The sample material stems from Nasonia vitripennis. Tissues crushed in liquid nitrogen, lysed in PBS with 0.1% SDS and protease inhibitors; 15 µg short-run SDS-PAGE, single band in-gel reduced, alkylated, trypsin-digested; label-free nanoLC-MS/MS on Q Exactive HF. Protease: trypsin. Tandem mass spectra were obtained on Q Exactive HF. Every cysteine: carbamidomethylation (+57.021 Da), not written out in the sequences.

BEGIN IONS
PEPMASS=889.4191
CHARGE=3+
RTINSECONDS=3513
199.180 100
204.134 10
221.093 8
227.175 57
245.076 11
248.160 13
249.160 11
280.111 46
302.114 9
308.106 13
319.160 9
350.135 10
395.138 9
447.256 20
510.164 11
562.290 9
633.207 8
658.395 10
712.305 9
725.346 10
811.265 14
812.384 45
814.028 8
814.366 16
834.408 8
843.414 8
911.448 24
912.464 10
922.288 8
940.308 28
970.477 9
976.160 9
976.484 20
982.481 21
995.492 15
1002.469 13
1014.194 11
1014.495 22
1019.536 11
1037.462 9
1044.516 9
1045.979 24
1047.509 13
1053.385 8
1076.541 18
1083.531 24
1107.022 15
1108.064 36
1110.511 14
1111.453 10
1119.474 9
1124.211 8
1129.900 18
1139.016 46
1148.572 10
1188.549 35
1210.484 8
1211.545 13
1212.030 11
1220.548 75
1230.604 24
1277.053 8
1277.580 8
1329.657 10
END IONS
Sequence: LLYGESSMTHAM(+15.99)VFTAVSYDKDGK (weak, 60%) or LLYGESSM(+15.99)THAMVFTAVSYDKDGK (weak, 40%)
Species: Nasonia vitripennis
Neutral mass: 2665.235 Da
Ion assignments (best match):
a2 199.180
y2 204.134
int YG 221.093
b2 227.175
y3 319.160
int YGE 350.135
b4 447.256
y5 562.290
y6 725.346
y7 812.384
y22(3+) 814.028
y22(3+)+i 814.366
y8 911.448
y9 982.481
y18(2+) 1002.469
y19-NH3(2+) 1037.462
y19(2+) 1045.979
y10 1083.531
b20(2+) 1110.511
y21(2+) 1139.016
y22-CH4SO(2+) 1188.549
y22-H2O(2+) 1211.545
y22-NH3(2+) 1212.030
y22(2+) 1220.548
y11 1230.604
y12 1329.657